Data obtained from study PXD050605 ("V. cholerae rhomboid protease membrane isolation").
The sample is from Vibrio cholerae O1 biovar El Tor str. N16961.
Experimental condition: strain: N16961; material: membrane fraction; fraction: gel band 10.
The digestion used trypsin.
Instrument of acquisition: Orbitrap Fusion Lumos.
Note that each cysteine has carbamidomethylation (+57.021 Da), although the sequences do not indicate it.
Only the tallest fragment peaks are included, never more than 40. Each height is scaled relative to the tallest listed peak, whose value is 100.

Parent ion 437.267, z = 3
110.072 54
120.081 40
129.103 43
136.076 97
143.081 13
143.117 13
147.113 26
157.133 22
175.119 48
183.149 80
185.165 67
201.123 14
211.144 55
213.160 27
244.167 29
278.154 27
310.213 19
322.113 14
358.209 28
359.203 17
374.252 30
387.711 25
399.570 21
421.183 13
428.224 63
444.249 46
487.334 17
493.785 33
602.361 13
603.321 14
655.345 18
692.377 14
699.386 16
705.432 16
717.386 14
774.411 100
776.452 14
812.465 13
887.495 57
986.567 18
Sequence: LPIVIGDDIAKR
Chance of being right: 0.99
Molecular formula: C59H104N16O17 | Explained intensity: 55% | Bond coverage: 10 of 11
Labelled peaks:
ion	m/z
y1	175.12
a2	183.15
int(IV-CO)	185.17
b2	211.14
int(IV)	213.16
int(PIV)	310.21
y6^2+	359.20
y3	374.25
y7^2+	387.71
y11^3+	399.57
y8^2+	444.25
y4	487.33
y9^2+	493.79
y5	602.36
y6-H2O	699.39
y6	717.39
y7	774.41
y8	887.50
y9	986.57